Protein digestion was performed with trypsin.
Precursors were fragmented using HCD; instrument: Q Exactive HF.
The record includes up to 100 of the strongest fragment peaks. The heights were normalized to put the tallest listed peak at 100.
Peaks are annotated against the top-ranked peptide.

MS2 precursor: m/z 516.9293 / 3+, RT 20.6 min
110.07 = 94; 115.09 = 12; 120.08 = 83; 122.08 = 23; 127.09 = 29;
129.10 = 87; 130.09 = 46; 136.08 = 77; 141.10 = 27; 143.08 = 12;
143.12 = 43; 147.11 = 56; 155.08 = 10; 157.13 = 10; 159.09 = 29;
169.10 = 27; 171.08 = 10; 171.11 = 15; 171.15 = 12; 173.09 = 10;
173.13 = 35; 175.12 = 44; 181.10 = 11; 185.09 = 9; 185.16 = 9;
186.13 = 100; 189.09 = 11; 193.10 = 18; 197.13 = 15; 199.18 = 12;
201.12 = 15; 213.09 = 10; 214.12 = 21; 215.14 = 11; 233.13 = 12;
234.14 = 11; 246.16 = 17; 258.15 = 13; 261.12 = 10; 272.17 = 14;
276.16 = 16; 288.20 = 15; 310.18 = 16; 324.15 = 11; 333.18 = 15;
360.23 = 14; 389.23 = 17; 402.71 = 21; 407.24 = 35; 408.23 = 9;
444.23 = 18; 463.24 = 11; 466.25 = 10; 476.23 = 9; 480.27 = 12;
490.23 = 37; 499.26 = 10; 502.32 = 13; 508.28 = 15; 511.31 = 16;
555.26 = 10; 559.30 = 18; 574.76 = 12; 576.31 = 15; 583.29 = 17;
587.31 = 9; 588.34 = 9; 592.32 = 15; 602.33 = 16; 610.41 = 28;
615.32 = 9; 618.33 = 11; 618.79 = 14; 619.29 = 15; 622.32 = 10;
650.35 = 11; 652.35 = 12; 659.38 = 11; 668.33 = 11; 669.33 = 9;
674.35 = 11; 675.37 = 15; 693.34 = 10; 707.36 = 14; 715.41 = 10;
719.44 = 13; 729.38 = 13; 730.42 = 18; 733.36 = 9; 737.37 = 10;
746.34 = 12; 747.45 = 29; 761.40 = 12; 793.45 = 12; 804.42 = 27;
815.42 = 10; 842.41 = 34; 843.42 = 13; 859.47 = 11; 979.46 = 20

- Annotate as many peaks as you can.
  147.11: y1; 310.18: y2; 407.24: y3; 508.28: y4; 842.41: y7; 979.46: y8; 490.23: y8++; 618.79: y10++; 668.33: y11++; 214.12: b2; 707.36: b6; 129.10: y1-H2O; 130.09: y1-NH3; 574.76: y9-NH3++; 186.13: a2; 110.07: Imm-H; 136.08: Imm-Y; 619.29: y10++ isotope

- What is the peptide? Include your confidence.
  NVVAWHGNYTPYK, probability 0.99

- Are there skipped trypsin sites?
  No missed sites.

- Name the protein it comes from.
  Homogentisate 1,2-dioxygenase (HGD, Q93099), residues 264 to 276.

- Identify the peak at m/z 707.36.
  The ion at m/z 707.36 is b6, corresponding to the first 6 residues (NVVAWH), charge 1+.